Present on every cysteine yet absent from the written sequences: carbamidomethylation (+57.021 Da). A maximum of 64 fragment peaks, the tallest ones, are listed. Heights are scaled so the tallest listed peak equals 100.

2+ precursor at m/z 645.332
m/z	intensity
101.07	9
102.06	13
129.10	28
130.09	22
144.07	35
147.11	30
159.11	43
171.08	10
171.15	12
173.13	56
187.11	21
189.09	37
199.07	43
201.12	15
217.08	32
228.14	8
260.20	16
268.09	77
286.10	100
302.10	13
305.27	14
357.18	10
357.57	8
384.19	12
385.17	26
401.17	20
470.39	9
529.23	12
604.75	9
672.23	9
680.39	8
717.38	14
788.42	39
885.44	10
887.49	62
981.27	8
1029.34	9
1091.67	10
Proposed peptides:
1) DTSVVADDVQIK 99%
PTMs: none; Chemical formula: C54H92N14O22; Monoisotopic mass: 1288.6511 Da; Cleavages seen: 6 of 11; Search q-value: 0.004; Protein's organism: Cupriavidus necator; Neutral mass: 1288.649 Da; Order taken from the database: D1-T2, S3-V4, D7-Q10
Peak annotations:
286.10  b3-H2O
887.49  y8
199.07  b2-H2O
159.11  int(SV-CO)
788.42  y7
189.09  a2
217.08  b2
147.11  y1
129.10  y1-H2O
385.17  b4-H2O
130.09  y1-NH3
187.11  int(SV)
401.17  int(VADD)
260.20  y2
717.38  y6
302.10  int(ADD)
101.07  Imm-Q
228.14  int(VQ)

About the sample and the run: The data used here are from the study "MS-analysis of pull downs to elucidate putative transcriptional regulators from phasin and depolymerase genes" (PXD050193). The sample was prepared from Cupriavidus necator H16. Recorded for this sample: strain: Re2058/pCB113 (derived from H16); material: promoter pull-down eluate from crude protein extract; medium: mineral salts medium with canola oil and urea; treatment: promoter DNA pull-down. The proteins were cleaved with trypsin. What were the spectra measured on? Q Exactive HF. Multiply charged fragments may be listed at their singly charged m/z, since the data were charge-deconvoluted.